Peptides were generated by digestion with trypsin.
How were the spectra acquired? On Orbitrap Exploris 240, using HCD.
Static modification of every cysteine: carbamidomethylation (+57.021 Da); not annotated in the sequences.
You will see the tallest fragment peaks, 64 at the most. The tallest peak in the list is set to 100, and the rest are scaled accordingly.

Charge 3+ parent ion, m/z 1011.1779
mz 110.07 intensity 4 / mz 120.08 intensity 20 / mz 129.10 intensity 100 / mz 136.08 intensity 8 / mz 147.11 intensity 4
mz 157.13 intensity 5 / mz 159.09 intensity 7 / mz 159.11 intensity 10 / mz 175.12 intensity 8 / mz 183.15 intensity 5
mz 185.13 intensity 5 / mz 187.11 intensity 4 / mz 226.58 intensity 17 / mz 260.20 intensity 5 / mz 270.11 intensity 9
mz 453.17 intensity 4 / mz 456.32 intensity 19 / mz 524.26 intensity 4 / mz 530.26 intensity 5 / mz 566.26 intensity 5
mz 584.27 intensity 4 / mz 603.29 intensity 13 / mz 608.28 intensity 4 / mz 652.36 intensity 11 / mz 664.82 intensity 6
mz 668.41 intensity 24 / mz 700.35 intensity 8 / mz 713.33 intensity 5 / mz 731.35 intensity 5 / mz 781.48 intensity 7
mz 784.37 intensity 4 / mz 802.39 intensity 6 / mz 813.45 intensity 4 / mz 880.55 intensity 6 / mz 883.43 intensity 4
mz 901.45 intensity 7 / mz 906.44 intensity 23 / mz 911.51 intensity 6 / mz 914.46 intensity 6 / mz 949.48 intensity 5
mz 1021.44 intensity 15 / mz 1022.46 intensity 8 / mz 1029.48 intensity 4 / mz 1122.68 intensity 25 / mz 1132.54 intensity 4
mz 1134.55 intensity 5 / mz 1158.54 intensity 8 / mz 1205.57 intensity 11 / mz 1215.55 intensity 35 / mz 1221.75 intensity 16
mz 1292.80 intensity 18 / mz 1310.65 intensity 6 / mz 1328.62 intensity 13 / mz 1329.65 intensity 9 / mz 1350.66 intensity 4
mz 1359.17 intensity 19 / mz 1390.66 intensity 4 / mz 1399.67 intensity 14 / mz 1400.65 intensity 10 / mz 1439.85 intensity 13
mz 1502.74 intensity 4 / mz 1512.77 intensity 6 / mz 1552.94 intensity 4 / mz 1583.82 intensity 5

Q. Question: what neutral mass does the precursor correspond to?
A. Multiplying (m/z − 1.00728) by 3 gives a neutral mass of 3030.512 Da.

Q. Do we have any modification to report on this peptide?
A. No, there is none to report.

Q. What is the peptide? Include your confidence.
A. SVKPPIFSCFGDIALAIGEDFDKYWR
Chance of being right: 99%
Close rivals: none in contention

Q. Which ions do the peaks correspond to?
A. 120.08 -> immonium F | 136.08 -> immonium Y | 159.09 -> immonium W | 159.11 -> a2 | 175.12 -> y1 | 187.11 -> b2 | 524.26 -> y3 | 608.28 -> y9 2+ | 652.36 -> y4 | 664.82 -> y10 2+ | 700.35 -> y11 2+ | 906.44 -> y15 2+ | 914.46 -> y6 | 1029.48 -> y7 | 1158.54 -> y8 | 1205.57 -> y20 2+ | 1215.55 -> y9 | 1310.65 -> y22 2+ | 1328.62 -> y10 | 1350.66 -> y23-NH3 2+ | 1359.17 -> y23 2+ | 1399.67 -> y11 | 1502.74 -> b14-NH3 | 1512.77 -> y12 | 1583.82 -> y13
Another precursor seems to contribute: GGSPGDLFAVIEVIPDPVLK/2 at m/z 1012.07, with 147.11 -> y1 | 260.20 -> y2 | 456.32 -> y4 | 584.27 -> b7 | 668.41 -> y6 | 781.48 -> y7 | 880.55 -> y8 | 901.45 -> b10 | 1122.68 -> y10 | 1221.75 -> y11 | 1552.94 -> y14